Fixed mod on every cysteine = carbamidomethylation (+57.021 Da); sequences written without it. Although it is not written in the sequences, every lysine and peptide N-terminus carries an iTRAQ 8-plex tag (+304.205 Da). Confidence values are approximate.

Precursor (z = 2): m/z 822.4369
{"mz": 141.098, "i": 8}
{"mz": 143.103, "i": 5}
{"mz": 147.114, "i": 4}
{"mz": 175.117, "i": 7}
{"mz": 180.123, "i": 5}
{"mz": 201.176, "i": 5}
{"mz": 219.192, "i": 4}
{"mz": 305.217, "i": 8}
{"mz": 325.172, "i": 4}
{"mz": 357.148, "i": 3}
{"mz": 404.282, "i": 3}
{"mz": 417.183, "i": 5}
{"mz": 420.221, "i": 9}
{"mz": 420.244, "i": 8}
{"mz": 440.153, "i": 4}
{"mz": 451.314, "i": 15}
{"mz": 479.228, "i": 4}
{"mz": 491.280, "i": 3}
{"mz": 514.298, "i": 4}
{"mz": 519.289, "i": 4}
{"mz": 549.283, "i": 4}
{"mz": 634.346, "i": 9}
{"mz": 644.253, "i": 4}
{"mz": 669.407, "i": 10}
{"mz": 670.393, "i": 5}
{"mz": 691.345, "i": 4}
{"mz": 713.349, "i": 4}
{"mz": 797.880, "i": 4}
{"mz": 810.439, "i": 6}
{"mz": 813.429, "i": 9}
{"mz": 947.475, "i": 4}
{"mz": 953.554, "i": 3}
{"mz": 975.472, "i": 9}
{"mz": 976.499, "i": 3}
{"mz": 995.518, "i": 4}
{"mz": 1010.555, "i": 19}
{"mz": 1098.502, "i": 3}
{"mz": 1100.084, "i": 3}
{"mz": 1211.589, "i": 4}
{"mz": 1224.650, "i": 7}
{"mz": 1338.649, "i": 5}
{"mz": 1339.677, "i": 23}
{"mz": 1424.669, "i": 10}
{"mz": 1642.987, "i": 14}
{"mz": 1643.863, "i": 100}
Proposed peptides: {"DVDGFHPLNIGR": "good"}
Monoisotopic mass: 1642.8734 Da | Share of listed intensity explained: 21% | Cleavages seen: 5 of 11 | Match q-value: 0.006
Fragment matches: y(9)+ 1010.555 | y(6)+ 669.407 | prec-H2O++ 813.429 | b(6)+ 975.472 | b(3)+ 634.346 | b(1)+ 420.244 | y(1)+ 175.117 | y(11)+ 1224.650 | b(4)+ 691.345

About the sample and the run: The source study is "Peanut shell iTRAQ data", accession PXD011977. Sampled organism(s): Arachis hypogaea. Recorded for this sample: run type: fraction series; material: shell; extract: high-pH reversed-phase peptide fraction; itraq channels: mixed treatment conditions. The digest was prepared with trypsin. The instrument used was TripleTOF 5600.